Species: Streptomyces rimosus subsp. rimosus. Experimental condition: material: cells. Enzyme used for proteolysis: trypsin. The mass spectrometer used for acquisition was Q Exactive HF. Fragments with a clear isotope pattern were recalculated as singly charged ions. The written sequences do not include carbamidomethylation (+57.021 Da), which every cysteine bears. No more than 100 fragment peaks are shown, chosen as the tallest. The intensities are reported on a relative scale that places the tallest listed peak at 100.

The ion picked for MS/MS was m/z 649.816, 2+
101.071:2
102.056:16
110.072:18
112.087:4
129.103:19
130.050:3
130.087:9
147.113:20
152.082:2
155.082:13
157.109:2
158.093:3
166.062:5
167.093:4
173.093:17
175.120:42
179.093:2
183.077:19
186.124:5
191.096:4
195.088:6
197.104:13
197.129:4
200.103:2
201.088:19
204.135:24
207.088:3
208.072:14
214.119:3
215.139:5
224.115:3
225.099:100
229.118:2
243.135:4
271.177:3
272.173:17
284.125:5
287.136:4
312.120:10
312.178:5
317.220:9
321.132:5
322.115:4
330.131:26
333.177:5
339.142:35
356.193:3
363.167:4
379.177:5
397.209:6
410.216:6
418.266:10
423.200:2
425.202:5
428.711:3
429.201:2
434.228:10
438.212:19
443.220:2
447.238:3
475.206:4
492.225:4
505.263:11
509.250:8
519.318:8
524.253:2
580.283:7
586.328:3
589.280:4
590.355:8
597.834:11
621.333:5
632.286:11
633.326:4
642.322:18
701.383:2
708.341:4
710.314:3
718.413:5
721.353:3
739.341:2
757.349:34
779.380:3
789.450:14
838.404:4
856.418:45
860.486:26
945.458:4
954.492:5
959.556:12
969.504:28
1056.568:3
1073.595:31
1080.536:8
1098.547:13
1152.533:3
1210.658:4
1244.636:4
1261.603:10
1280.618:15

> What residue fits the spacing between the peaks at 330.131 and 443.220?
The gap is 113.089, which matches leucine or isoleucine (L/I), residue mass 113.084.

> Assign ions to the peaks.
102.056 -> a(1) | 110.072 -> imm(H) | 129.103 -> y(1)-H2O | 130.087 -> y(1)-NH3 | 147.113 -> y(1) | 173.093 -> a(2) | 183.077 -> b(2)-H2O | 201.088 -> b(2) | 312.120 -> b(3)-H2O | 330.131 -> b(3) | 333.177 -> y(3) | 379.177 -> y(7)^2 | 423.200 -> VDHA internal | 425.202 -> b(4)-H2O | 428.711 -> y(8)^2 | 434.228 -> y(4) | 443.220 -> b(4) | 505.263 -> y(5) | 642.322 -> y(6) | 739.341 -> y(7)-H2O | 757.349 -> y(7) | 838.404 -> y(8)-H2O | 856.418 -> y(8) | 969.504 -> y(9) | 1080.536 -> y(10)-H2O | 1098.547 -> y(10)

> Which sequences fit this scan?
- EAEIVDHATGEK 0.95

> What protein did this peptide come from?
Sulfide dehydrogenase (Flavocytochrome c) flavoprotein chain (fccB, A0ABY3Z4M0), residues 235 to 246.

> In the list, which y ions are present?
y1, y3, y4, y5, y6, y7, y8, y9 and y10.

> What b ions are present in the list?
b2, b3 and b4.

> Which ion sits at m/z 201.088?
The peak at m/z 201.088 is the ion b(2), which here means the first 2 residues (EA), charge 1+.